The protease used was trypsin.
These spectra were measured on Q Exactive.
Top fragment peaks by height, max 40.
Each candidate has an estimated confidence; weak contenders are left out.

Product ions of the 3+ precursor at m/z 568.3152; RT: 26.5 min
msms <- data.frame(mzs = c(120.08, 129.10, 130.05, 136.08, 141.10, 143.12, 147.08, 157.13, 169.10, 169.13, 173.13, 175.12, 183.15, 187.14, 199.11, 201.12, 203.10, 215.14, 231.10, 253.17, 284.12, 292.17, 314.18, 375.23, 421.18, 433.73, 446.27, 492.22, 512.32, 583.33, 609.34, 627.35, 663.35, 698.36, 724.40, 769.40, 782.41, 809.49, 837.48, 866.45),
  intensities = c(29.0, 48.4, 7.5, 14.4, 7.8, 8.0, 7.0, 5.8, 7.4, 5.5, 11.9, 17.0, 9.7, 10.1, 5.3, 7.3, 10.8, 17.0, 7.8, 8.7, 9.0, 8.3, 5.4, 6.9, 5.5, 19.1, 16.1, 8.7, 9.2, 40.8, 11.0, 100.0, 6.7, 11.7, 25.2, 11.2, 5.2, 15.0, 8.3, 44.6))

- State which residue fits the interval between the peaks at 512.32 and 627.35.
  The distance between the peaks is 115.03, which fits the residue mass of aspartate (D), 115.03.

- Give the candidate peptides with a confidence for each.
  IRIEDPIPADHAISR [very high]

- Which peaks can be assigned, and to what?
  y1+: 175.12
y3+: 375.23
y4+: 446.27
y5+: 583.33
y5++: 292.17
y6+: 698.36
y7+: 769.40
y8+: 866.45
y8++: 433.73
b4+: 512.32
b5+: 627.35
b5++: 314.18
b6+: 724.40
b7+: 837.48
b2-NH3+: 253.17
b5-H2O+: 609.34
a7+: 809.49
int PA-CO: 141.10
int PA: 169.10
int IS-CO: 173.13
int IS: 201.12
int PAD: 284.12
int PADH: 421.18
int PADHA: 492.22

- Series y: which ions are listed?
  y1, y3, y4, y5, y6, y7 and y8.

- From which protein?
  FTHFS-domain-containing protein (CC77DRAFT_926730, A0A177E1U6, Alternaria alternata), residues 784 to 798; number of other genes with the same peptide: 1.